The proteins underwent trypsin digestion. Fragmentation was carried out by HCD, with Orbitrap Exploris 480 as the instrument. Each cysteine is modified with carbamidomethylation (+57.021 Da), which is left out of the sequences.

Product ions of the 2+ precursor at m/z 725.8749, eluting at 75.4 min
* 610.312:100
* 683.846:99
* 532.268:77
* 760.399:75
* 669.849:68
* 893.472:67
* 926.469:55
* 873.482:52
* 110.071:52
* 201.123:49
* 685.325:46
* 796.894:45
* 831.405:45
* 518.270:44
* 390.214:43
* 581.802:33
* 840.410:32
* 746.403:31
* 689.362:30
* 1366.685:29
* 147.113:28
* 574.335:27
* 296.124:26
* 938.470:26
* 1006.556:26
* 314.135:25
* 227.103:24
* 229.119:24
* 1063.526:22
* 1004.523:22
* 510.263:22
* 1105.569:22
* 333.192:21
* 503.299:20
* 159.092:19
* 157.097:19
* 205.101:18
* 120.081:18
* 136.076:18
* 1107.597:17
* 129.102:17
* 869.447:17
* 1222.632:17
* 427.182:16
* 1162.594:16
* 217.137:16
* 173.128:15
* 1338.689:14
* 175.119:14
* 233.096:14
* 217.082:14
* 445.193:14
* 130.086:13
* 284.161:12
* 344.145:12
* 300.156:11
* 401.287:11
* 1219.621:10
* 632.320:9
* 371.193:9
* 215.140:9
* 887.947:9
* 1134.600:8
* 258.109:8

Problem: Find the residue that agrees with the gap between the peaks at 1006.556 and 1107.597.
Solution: Between the peaks lies a gap of 101.041, matching threonine (T), for which the residue mass is 101.048.

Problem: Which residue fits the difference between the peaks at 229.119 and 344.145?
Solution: The gap is 115.026, which matches aspartate (D), residue mass 115.027.

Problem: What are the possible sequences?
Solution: DLDTLFTEDLLR
Conf.: almost certain, 99%

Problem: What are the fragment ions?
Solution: [(120.081, "Imm-F"), (175.119, "y1+"), (201.123, "a2+"), (229.119, "b2+"), (344.145, "b3+"), (401.287, "y3+"), (427.182, "b4-H2O+"), (445.193, "b4+"), (746.403, "y6+"), (893.472, "y7+"), (1006.556, "y8+"), (1107.597, "y9+"), (1222.632, "y10+")]

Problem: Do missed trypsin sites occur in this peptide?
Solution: None were missed.